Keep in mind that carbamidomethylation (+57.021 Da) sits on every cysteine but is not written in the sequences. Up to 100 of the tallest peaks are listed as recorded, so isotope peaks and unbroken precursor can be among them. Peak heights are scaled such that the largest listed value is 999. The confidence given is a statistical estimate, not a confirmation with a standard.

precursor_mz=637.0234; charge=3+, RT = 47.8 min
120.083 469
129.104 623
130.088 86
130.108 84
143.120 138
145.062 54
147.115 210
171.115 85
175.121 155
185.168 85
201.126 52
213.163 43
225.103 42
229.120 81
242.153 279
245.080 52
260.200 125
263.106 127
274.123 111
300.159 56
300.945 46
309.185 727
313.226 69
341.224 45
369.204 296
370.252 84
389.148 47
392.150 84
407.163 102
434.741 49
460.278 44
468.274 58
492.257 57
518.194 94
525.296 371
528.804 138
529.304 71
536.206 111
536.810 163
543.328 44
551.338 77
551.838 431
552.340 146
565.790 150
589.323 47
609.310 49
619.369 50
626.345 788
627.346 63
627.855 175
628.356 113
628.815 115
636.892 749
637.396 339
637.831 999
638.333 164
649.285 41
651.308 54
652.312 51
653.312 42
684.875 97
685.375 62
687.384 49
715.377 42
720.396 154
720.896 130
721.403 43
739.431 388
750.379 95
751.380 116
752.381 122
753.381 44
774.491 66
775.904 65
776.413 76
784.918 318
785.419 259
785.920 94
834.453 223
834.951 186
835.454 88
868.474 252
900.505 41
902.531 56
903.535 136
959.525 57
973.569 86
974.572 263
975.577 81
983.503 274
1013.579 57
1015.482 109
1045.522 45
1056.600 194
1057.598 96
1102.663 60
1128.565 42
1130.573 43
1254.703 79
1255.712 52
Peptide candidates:
* AGLVEANPTPEKIEWVR (0.90)
Elemental formula: C86H137N23O26
Calculated monoisotopic mass: 1908.0105 Da
Share of listed intensity explained: 22%
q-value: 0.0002
Protein match: Glutamate--tRNA ligase (gltX, A0AAW9K4M5)
Taxon: Carnobacterium maltaromaticum
Precursor neutral mass: 1908.048 Da
Residues the ladder does not order: A1-L3, P8-T9, P10-I13, W15-V16
What each peak is:
m/z 784.918: y13++
m/z 242.153: b3+
m/z 785.419: y13++ isotope
m/z 834.453: y14++
m/z 1056.600: y8+
m/z 834.951: y14++ isotope
m/z 627.855: y10++
m/z 175.121: y1+
m/z 720.396: y12++
m/z 528.804: y8++
m/z 720.896: y12++ isotope
m/z 628.356: y10++ isotope
m/z 684.875: y11++
m/z 1057.598: y8+ isotope
m/z 785.920: y13++ 2nd isotope
m/z 835.454: y14++ 2nd isotope
m/z 1254.703: y10+
m/z 776.413: y13-NH3++
m/z 529.304: y8++ isotope
m/z 313.226: a4+
m/z 775.904: y13-H2O++
m/z 685.375: y11++ isotope
m/z 1255.712: y10+ isotope
m/z 589.323: y4+
m/z 341.224: b4+
m/z 460.278: y3+
m/z 721.403: y12++ 2nd isotope

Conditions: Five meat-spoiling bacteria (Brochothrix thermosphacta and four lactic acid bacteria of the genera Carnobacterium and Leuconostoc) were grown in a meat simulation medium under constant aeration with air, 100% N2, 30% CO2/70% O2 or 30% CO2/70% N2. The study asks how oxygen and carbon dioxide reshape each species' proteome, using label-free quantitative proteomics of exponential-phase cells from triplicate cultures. Experimental condition: material: bacterial cells; medium: meat simulation medium; time: exponential growth phase. Peptides were generated by digestion with trypsin. Acquisition: HCD on Q Exactive HF-X.